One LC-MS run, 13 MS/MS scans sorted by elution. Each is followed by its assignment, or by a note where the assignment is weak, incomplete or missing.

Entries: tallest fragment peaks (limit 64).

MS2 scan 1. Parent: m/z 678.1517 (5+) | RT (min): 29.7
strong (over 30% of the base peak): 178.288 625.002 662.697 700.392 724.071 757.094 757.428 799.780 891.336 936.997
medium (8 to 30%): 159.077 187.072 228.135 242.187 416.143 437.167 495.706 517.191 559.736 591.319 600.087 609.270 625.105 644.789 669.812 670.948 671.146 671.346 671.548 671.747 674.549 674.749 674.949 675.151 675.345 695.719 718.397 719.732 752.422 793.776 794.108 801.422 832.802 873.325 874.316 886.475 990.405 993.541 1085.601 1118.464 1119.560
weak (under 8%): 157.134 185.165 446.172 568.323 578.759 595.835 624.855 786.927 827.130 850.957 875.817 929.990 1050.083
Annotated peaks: {"y13++": 786.93, "y14++ +Q": 850.96, "y15++ +A": 886.48, "y15+++": 591.32, "y16++ +T": 937.00, "y16+++": 625.00, "y17++ +L": 993.54, "y17+++": 662.70, "y18++ +L": 1050.08, "y18+++": 700.39, "y19++ +A": 1085.60, "y19+++": 724.07, "y20+++ +V": 757.09, "y21+++ +Q": 799.78, "y22+++ +V": 832.80, "y23+++ +E": 875.82, "b2 +DA": 187.07, "b4 +ND": 416.14, "b5 +T": 517.19, "b9": 891.34, "b10 +V": 990.41, "b11 +Q": 1118.46, "b9-H2O": 873.33, "b9-NH3": 874.32, "a2": 159.08, "precursor-H2O^5": 674.55, "precursor-NH3^5": 674.75, "int VQ": 228.14, "precursor-NH3^5 13C": 674.95, "precursor-NH3^5 13C2": 675.15, "precursor-NH3^5 13C3": 675.35, "y20+++ 13C": 757.43}
Best candidate: DANDTGSTEVQVALLTAQINHLQGHFAE[+14.0157]HKK
Confidence in the match: doubtful, 30%
Lower-ranked matches: DANDTGSTEVQVALLTAQINHLQGHFAEHK[+14.0157]K - doubtful, 5%

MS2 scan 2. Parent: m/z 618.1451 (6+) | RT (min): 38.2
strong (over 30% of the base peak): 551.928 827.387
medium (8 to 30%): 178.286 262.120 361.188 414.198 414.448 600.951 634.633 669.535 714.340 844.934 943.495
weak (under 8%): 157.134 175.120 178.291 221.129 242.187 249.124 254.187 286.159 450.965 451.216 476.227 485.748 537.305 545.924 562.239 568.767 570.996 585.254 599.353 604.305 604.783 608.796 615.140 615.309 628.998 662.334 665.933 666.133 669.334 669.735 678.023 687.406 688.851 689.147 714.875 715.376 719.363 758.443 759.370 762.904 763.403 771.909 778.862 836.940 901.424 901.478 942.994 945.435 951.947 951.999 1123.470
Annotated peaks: {"y1 +R": 175.12, "y12++": 714.34, "y13++ +E": 778.86, "y14++ +P": 827.39, "y14+++": 551.93, "y15+++ +F": 600.95, "y16+++ +T": 634.63, "b2 +FN": 262.12, "b3 +V": 361.19, "b7": 759.37, "b9 +AD": 945.44, "b13++": 714.88, "b14++ +P": 763.40, "b15++ +Y": 844.93, "b16++ +I": 901.48, "b17++ +T": 952.00, "b17-H2O++": 942.99, "b17-NH3++": 943.50, "precursor-NH3^6": 615.14, "int TF-CO": 221.13, "int KL": 242.19, "int TF": 249.12, "int PVSDAD": 585.25, "precursor-NH3^6 13C": 615.31, "b13++ 13C": 715.38}
Best candidate: FNVPVSDADIEKLPYITFPEGSEEHTYLHAQR as its M+1 isotope
Confidence in the match: fairly confident, 90%
Calculated monoisotopic mass: 3701.8002 Da
Backbone bonds with an ion: 13 of 31
Organism: Escherichia coli

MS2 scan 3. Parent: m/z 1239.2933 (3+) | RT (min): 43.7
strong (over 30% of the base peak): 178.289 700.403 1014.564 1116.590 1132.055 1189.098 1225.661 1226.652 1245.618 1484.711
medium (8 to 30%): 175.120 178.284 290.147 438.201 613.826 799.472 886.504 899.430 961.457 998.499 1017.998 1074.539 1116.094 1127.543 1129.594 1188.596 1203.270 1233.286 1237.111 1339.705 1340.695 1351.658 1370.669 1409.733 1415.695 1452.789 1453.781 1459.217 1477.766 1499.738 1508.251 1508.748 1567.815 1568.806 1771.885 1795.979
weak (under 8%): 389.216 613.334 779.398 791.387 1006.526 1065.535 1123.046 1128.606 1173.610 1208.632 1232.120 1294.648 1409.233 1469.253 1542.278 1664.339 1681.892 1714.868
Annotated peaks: {"y1 +R": 175.12, "y2 +D": 290.15, "y3 +V": 389.22, "y6 +PTL": 700.40, "y7 +V": 799.47, "y8 +S": 886.50, "y9 +Q": 1014.56, "y10 +N[+0.9840]": 1129.59, "y11 +P": 1226.65, "y11++": 613.83, "y12 +N": 1340.70, "y13 +L": 1453.78, "y14 +D": 1568.81, "y15 +I": 1681.89, "y20++": 1116.59, "y21++ +N": 1173.61, "y25++": 1409.23, "y26++ +H": 1477.77, "y27++ +E": 1542.28, "b8": 899.43, "b9 +V": 998.50, "b10 +E": 1127.54, "b12 +KD": 1370.67, "b13 +N": 1484.71, "b14++ +P": 791.39, "b17++ +PQD": 961.46, "b18++ +L": 1018.00, "b19++ +I": 1074.54, "b20++ +D": 1132.06, "b21++ +L": 1188.60, "b22++ +N": 1245.62, "b24++ +PN[+0.9840]": 1351.66, "b25++ +Q": 1415.70, "b26++ +S": 1459.22, "b27++ +V": 1508.75, "b30++ +PTL": 1664.34, "y11-H2O": 1208.63, "y26-NH3++": 1469.25, "y31-NH3++": 1771.89, "b19-H2O++": 1065.54, "b20-H2O++": 1123.05, "b22-NH3++": 1237.11, "b27-H2O++": 1499.74, "precursor-H2O+++": 1233.29, "int PPQD": 438.20, "b21++ 13C": 1189.10, "y25++ 13C": 1409.73}
Best candidate: GVSFEIEHVEKDNPPQDLIDLNPN[+0.9840]QSVPTLVDR
Confidence in the match: fairly confident, 95%
Calculated monoisotopic mass: 3714.8377 Da
Backbone bonds with an ion: 22 of 32
Organism: Escherichia coli

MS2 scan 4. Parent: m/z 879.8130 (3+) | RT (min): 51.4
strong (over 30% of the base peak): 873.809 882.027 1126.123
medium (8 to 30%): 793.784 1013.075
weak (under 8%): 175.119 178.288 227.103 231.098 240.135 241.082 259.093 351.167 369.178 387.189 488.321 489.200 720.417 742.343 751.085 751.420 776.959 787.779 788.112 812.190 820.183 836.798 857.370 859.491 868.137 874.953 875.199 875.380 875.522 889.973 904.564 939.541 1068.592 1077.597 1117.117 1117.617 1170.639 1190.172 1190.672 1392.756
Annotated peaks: none
Best candidate: not identified

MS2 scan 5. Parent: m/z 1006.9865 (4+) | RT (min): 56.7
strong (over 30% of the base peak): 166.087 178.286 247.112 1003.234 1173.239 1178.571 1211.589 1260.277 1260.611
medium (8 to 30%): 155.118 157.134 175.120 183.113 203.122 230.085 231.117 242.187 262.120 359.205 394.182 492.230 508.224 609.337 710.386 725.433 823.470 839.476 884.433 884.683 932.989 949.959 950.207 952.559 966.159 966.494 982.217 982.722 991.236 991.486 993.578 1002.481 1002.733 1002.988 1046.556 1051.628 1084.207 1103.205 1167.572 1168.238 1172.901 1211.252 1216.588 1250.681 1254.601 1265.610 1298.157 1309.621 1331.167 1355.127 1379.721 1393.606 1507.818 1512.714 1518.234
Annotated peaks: {"y1 +R": 175.12, "y5": 609.34, "y6 +T": 710.39, "y7 +L": 823.47, "y9 +GL": 993.58, "y11 +E[+14.0157]N": 1250.68, "y12 +E": 1379.72, "y13 +K": 1507.82, "y16++ +EEV": 932.99, "y18++ +QV": 1046.56, "y31+++": 1173.24, "y32+++ +N": 1211.25, "y33+++ +F": 1260.28, "y34++++ +M[+15.9949]": 982.22, "b2 +VM[+15.9949]": 247.11, "b3 +F": 394.18, "b4 +N": 508.22, "b2-CH4SO": 183.11, "precursor-H2O++++": 1002.48, "precursor-NH3++++": 1002.73, "precursor-NH3++++ 13C": 1002.99, "precursor-NH3++++ 13C2": 1003.23, "y32+++ 13C": 1211.59, "y33+++ 13C": 1260.61}
Best candidate: VM[+15.9949]FNPGDTITSHDGWQMQVEEVKEE[+14.0157]NGLLTYIGTR
Confidence in the match: doubtful, 35%

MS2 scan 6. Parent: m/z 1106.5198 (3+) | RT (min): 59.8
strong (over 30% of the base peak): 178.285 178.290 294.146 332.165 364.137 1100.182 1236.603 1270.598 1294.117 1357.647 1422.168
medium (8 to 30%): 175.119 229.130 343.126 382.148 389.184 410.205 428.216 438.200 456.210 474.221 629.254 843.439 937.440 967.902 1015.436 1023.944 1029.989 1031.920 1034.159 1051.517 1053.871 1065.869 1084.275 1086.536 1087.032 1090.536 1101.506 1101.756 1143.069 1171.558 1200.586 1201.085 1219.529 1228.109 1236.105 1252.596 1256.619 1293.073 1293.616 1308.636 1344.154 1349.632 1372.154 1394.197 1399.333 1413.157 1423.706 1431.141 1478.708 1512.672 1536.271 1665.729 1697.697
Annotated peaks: {"y16++": 1029.99, "y17++ +I": 1086.54, "y18++ +L": 1143.07, "y19++ +D": 1200.59, "y20++ +A": 1236.11, "y21++ +D": 1293.62, "y22++ +Q": 1357.65, "y23++ +E": 1422.17, "y24++ +I": 1478.71, "y26+++ +GS": 1034.16, "b5": 474.22, "y23-H2O++": 1413.16, "b4-H2O": 343.13, "b5-H2O": 456.21, "precursor-H2O+++": 1100.18, "y17++ 13C": 1087.03, "y19++ 13C": 1201.09, "y20++ 13C": 1236.60, "y21++ 13C": 1294.12}
Best candidate: ESGSIEQDADLIMFIYRDEVYHENSDLK as its M+1 isotope
Confidence in the match: fairly confident, 90%
Calculated monoisotopic mass: 3315.5242 Da
Backbone bonds with an ion: 10 of 27
Organism: Escherichia coli

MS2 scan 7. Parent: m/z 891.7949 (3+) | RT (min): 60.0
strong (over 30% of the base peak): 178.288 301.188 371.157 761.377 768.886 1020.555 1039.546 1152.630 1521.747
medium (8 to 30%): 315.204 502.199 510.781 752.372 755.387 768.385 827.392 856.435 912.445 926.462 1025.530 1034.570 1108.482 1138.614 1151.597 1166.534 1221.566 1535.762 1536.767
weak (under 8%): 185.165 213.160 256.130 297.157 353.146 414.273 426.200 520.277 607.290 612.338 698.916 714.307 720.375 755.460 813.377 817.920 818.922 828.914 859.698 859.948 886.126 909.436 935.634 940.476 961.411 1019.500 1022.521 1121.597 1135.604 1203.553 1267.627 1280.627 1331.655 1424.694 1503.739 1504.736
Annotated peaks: none
Best candidate: no confident match

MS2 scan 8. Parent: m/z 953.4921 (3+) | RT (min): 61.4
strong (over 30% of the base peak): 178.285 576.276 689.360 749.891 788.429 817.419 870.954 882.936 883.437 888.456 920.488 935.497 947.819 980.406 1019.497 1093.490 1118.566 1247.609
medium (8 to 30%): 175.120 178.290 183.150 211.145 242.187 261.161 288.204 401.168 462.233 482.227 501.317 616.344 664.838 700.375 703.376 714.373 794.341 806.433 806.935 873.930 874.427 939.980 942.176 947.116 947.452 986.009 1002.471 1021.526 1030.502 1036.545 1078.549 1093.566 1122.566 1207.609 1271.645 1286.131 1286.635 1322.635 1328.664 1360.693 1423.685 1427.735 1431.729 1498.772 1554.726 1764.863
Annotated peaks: {"y1 +R": 175.12, "y2 +L": 288.20, "y4 +NV": 501.32, "y5 +D": 616.34, "y6 +S": 703.38, "y7 +N": 817.42, "y8 +A": 888.46, "y9 +M": 1019.50, "y10 +V": 1118.57, "y11 +E": 1247.61, "y12 +L": 1360.69, "y13 +A": 1431.73, "b2 +LF": 261.16, "b9": 1030.50, "b11 +LQ": 1271.65, "b12 +G": 1328.66, "b12++": 664.84, "b13 +V": 1427.74, "b13++": 714.37, "b14 +A": 1498.77, "b14++": 749.89, "b15++ +L": 806.43, "b16++ +E": 870.95, "b17++ +V": 920.49, "b18++ +M": 986.01, "b19++ +A": 1021.53, "b20++ +N": 1078.55, "b24++": 1286.13, "y9-NH3": 1002.47, "precursor-NH3+++": 947.82, "int YLQG": 462.23, "b15++ 13C": 806.94, "b24++ 13C": 1286.64}
Best candidate: LFAETPHAYLQGVALEVMANSDNVLR
Confidence in the match: confident, 99%
Calculated monoisotopic mass: 2857.4433 Da
Backbone bonds with an ion: 16 of 25
Organism: Escherichia coli

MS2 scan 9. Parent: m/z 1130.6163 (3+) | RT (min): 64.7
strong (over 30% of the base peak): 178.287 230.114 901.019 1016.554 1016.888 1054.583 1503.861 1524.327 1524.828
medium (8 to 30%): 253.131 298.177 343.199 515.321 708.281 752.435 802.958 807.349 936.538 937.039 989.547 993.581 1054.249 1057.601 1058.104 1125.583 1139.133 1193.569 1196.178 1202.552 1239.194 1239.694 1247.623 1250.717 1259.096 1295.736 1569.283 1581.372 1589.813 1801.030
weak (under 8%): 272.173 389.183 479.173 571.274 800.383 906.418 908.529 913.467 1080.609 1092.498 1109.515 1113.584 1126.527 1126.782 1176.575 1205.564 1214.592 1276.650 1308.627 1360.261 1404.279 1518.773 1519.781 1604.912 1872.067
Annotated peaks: none
Best candidate: no reliable match

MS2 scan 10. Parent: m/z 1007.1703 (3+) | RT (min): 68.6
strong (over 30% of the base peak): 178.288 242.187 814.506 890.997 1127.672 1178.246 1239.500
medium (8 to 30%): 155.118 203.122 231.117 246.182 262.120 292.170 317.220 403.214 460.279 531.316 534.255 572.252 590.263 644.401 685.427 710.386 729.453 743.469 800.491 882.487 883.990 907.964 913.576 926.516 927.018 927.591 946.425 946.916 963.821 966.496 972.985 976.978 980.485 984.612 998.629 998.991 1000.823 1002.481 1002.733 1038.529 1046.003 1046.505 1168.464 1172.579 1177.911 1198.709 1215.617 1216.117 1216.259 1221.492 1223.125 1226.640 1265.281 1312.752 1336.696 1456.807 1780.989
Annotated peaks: {"y2 +VK": 246.18, "y3 +A": 317.22, "y4 +E[+14.0157]": 460.28, "y5 +A": 531.32, "y6 +I": 644.40, "y7 +V": 743.47, "y8 +A": 814.51, "y9 +L": 927.59, "y10 +A": 998.63, "y11 +E": 1127.67, "y12 +A": 1198.71, "y13 +N": 1312.75, "y15 +GS": 1456.81, "y18 +PNL": 1780.99, "y18++": 891.00, "y19++ +A": 926.52, "y25++": 1215.62, "b6": 590.26, "b12": 1168.46, "b13 +A": 1239.50, "y18-NH3++": 882.49, "b6-H2O": 572.25, "b13-H2O": 1221.49, "y19++ 13C": 927.02, "y25++ 13C": 1216.12}
Best candidate: GM[+15.9949]NTAVGDEGGYAPNLGSNAEALAVIAE[+14.0157]AVK
Confidence in the match: fairly confident, 90%
Calculated monoisotopic mass: 3018.4604 Da
Backbone bonds with an ion: 16 of 30
Organism: Escherichia coli

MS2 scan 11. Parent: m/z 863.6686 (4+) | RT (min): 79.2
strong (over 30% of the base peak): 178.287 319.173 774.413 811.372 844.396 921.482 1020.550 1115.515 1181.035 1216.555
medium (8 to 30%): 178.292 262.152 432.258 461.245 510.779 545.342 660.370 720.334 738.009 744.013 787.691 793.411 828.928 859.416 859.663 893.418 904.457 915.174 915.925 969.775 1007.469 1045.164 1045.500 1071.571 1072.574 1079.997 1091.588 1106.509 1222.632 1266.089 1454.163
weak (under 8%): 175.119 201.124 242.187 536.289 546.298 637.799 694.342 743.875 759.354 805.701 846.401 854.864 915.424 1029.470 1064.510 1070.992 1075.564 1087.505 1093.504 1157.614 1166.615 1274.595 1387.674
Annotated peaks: {"y1 +R": 175.12, "y2 +S": 262.15, "y3 +G": 319.17, "y4 +L": 432.26, "y5 +I": 545.34, "y6 +D": 660.37, "y7 +N": 774.41, "y8 +F": 921.48, "y8++": 461.25, "y9 +V": 1020.55, "y9++": 510.78, "y10 +A": 1091.59, "y10++": 546.30, "y11 +M": 1222.63, "b2 +SL": 201.12, "b20++": 1029.47, "b21++ +T": 1080.00, "b21+++": 720.33, "b22++ +A": 1115.52, "b22+++": 744.01, "b23++ +M": 1181.04, "b23+++": 787.69, "b24++ +A": 1216.56, "b24+++": 811.37, "b25++ +V": 1266.09, "b25+++": 844.40, "b26+++ +F": 893.42, "b28++ +ND": 1454.16, "b28+++": 969.78, "b29+++ +I": 1007.47, "b30+++ +L": 1045.16, "y8-NH3": 904.46, "b21-H2O++": 1070.99, "b22-H2O++": 1106.51, "precursor-NH3++++": 859.42, "precursor-NH3++++ 13C": 859.66, "b30+++ 13C": 1045.50}
Best candidate: SLEANN[+0.9840]GHDGTWIAHPGLADTAMAVFNDILGSR
Confidence in the match: leaning, 70%
Lower-ranked matches: SLEAN[+0.9840]NGHDGTWIAHPGLADTAMAVFNDILGSR - doubtful, 15%
Organism: Escherichia coli

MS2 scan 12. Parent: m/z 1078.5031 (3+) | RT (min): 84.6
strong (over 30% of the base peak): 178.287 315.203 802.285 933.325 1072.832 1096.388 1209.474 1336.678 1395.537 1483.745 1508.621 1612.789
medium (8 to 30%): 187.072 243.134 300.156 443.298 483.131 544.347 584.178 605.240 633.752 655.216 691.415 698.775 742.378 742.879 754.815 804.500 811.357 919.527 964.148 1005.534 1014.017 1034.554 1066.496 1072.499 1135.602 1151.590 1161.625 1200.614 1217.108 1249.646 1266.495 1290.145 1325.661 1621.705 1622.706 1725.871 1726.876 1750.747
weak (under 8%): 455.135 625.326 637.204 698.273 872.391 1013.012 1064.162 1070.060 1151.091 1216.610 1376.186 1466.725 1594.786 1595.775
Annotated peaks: {"y3 +PAK": 315.20, "y4 +K": 443.30, "y5 +T": 544.35, "y6 +F": 691.42, "y7 +L": 804.50, "y8 +D": 919.53, "y9 +D": 1034.55, "y10 +T": 1135.60, "y11 +N": 1249.65, "y11++": 625.33, "y12 +S": 1336.68, "y13 +F": 1483.75, "y13++": 742.38, "y14 +E": 1612.79, "y15 +I": 1725.87, "y18++ +GEL": 1013.01, "y20++ +YL": 1151.09, "y21++ +M": 1216.61, "y22++ +F": 1290.15, "y23++ +A": 1325.66, "y24++ +T": 1376.19, "b4": 483.13, "b5 +T": 584.18, "b6 +A": 655.22, "b7 +F": 802.29, "b8 +M": 933.33, "b9 +Y": 1096.39, "b10 +L": 1209.47, "b10++": 605.24, "b11 +G": 1266.50, "b11++": 633.75, "b12 +E": 1395.54, "b12++": 698.27, "b13 +L": 1508.62, "b13++": 754.82, "b14 +I": 1621.71, "b14++": 811.36, "b15 +E": 1750.75, "y13-NH3": 1466.73, "y14-H2O": 1594.79, "y14-NH3": 1595.78, "b6-H2O": 637.20, "a4": 455.14, "precursor-H2O+++": 1072.50, "precursor-NH3+++": 1072.83, "int GE": 187.07, "int EL": 243.13, "int LGE": 300.16, "y13++ 13C": 742.88, "y20++ 13C": 1151.59, "y21++ 13C": 1217.11, "b14 13C": 1622.71, "y15 13C": 1726.88}
Best candidate: C[+39.9949]SDHTAFMYLGELIEFSNTDDLFTKPAK
Confidence in the match: leaning, 70%

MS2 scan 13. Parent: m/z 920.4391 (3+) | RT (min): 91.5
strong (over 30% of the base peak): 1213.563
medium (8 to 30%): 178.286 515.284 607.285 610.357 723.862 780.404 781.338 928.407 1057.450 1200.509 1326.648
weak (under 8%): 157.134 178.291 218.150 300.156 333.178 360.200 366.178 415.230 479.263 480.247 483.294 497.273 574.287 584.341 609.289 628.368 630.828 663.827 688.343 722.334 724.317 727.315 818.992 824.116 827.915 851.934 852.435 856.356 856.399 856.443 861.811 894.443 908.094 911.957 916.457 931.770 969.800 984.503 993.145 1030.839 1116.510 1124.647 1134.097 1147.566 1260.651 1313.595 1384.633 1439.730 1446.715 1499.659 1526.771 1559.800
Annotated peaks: {"y2 +AK": 218.15, "y3 +D": 333.18, "y4 +F": 480.25, "y5 +E": 609.29, "y6 +D": 724.32, "y7 +G": 781.34, "y8 +F": 928.41, "y9 +E": 1057.45, "y10 +E[+14.0157]": 1200.51, "y11 +L": 1313.60, "y12 +A": 1384.63, "y13 +D": 1499.66, "b4": 483.29, "b5 +T": 584.34, "b7 +E[+14.0157]E": 856.44, "b8 +Q": 984.50, "b9 +Y": 1147.57, "b10 +L": 1260.65, "b12 +DA": 1446.72, "b13 +L": 1559.80, "int LDA": 300.16}
Best candidate: QQILTE[+14.0157]EQYLDALE[+14.0157]EFGDEFDAK
Confidence in the match: tentative, 45%
Lower-ranked matches: QQILTEE[+14.0157]QYLDALE[+14.0157]EFGDEFDAK - tentative, 45%
Organism: Escherichia coli

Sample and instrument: The sample was sourced from Escherichia coli. Conditions of this sample: fraction: peptide SEC fraction 6. Peptides were generated by digestion with trypsin. The peptide ions were fragmented by HCD; the mass spectrometer was Orbitrap Fusion Lumos.